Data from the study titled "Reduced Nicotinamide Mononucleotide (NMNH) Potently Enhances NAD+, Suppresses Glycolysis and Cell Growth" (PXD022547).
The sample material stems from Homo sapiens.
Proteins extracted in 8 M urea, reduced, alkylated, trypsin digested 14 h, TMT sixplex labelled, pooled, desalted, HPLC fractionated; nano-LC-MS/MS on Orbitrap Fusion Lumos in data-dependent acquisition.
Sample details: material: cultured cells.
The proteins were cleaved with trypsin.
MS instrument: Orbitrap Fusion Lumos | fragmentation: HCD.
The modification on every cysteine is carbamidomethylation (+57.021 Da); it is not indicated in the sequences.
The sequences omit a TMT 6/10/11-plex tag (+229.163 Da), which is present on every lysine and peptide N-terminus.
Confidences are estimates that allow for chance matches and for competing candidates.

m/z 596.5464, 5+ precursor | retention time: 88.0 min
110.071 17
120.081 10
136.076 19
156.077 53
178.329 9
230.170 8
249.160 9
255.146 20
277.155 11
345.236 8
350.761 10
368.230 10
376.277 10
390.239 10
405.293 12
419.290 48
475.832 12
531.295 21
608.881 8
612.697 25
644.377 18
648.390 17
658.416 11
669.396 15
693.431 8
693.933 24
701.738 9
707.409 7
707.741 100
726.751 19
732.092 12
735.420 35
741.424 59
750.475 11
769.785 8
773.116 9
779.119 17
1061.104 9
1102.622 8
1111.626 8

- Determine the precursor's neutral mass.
  It comes to 2977.696 Da, via (m/z − 1.00728) × 5.

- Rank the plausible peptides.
  * KIHLTEN(deam)GIRVDIGDTIIYLVH - 95%

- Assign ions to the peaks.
  b15^3	707.741
b16^3	741.424
y1	156.077
b3^2	419.290
b12^3	612.697
y4	531.295
y2	255.146
imm. Y	136.076
y5	644.377
imm. H	110.071
b7^2	648.390
b17^3	779.119
b14^3	669.396
b4^2	475.832
int. IY	277.155
int. IIY	390.239
y3	368.230
b2^2	350.761
int. IY-CO	249.160
b15^2	1061.104
b16-H2O^2	1102.622
tag ion	230.170
b16^2	1111.626

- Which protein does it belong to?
  Leucine--tRNA ligase, cytoplasmic (LARS1, Q9P2J5), residues 1155 to 1176.

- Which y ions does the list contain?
  y1, y2, y3, y4 and y5.